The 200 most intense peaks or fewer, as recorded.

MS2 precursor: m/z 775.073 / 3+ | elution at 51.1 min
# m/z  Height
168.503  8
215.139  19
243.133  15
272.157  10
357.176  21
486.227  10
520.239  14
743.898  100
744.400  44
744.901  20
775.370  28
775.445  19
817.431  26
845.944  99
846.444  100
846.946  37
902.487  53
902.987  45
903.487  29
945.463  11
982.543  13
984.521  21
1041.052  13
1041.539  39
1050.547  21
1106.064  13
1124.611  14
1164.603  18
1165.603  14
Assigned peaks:
* 743.898 = y15²⁺
* 817.431 = y16²⁺
* 845.944 = y17²⁺
* 902.487 = y18²⁺
* 243.133 = b2
* 357.176 = b3
* 520.239 = b4
* 215.139 = a2
* 272.157 = int. TGI
* 744.400 = y15²⁺ M+1
* 744.901 = y15²⁺ M+2
* 846.444 = y17²⁺ M+1
* 846.946 = y17²⁺ M+2
* 902.987 = y18²⁺ M+1
* 903.487 = y18²⁺ M+2
First choice: IENYLGFPTGISGAELATSARR
ID confidence: high, 90%
Mods: none | Chemical formula: C102H163N29O33 | Explained intensity: 72% | Cleavages seen: 6 of 21 | Precursor neutral mass: 2322.197 Da | Stretches of unproven order: I1-E2, P8-R22

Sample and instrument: Biological source: Mycolicibacterium smegmatis. FLAG pull-downs were used to find interaction partners of the essential transcription factor CarD and of ApeB in Mycobacterium smegmatis. Eluates from CarD-FLAG, ApeB-FLAG and untagged wild-type strains were analysed at exponential and stationary growth phase, one run each. Experimental condition: material: cells; genotype: CarD-FLAG; treatment: anhydrotetracycline induction; dose: 1 ng/mL anhydrotetracycline; time: stationary phase (24 h); medium: Middlebrook 7H9 with 0.2% glycerol and 0.05% Tween 80; extract: anti-FLAG immunoprecipitation eluate. Digestion protease: trypsin. Peptides were fragmented with HCD and the spectra were recorded on Orbitrap Fusion Lumos.